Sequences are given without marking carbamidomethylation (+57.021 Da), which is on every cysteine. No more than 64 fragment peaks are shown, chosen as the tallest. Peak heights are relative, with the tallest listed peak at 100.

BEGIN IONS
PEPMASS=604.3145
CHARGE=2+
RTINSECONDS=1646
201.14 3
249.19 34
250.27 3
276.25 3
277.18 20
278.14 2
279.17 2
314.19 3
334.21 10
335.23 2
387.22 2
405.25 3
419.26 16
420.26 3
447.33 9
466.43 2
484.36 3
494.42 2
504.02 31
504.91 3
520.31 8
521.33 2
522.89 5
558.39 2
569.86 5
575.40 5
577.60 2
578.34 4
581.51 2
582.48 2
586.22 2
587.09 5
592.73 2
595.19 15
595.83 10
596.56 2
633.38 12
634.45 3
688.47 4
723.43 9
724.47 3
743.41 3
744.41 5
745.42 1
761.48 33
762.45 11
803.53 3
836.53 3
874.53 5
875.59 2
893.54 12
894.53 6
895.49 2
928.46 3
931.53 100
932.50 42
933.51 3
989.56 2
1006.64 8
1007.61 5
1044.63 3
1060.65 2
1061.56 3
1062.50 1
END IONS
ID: YLGIQLDEEK
Chance of being right: 99%
PTMs: none
Elemental formula: C54H86N12O19
Precursor mass error: +1.0 ppm
Matched intensity: 62%
Bonds covered: 9 of 9
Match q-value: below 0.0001
From protein: Acetate kinase (ackA, A0AAC9QVB0)
Taxon: Eubacterium limosum
Measured neutral mass: 1206.614 Da
Order taken from the database: none
Peaks accounted for:
276.25	y(2)
405.25	y(3)
520.31	y(4)
633.38	y(5)
761.48	y(6)
874.53	y(7)
931.53	y(8)
522.89	y(9)^2
277.18	b(2)
334.21	b(3)
447.33	b(4)
575.40	b(5)
688.47	b(6)
803.53	b(7)
1061.56	b(9)
387.22	y(3)-18
743.41	y(6)-18
744.41	y(6)-17
558.39	b(5)-17
249.19	a(2)
419.26	a(4)
595.19	p-18^2
521.33	y(4) 13C
634.45	y(5) 13C
745.42	y(6)-17 13C
762.45	y(6) 13C
875.59	y(7) 13C
1062.50	b(9) 13C

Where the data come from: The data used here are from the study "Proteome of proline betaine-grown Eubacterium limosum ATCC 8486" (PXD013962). Species of origin: Eubacterium limosum. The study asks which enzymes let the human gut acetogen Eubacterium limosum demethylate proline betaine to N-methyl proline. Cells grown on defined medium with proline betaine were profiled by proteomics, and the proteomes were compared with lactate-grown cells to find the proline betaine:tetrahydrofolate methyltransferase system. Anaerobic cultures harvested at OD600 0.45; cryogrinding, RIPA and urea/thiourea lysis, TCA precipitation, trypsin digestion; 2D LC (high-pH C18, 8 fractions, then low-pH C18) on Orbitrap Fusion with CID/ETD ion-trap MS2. Protease: trypsin. Data were collected on Orbitrap Fusion. MS2 resolution: low (0.5 m/z tolerance).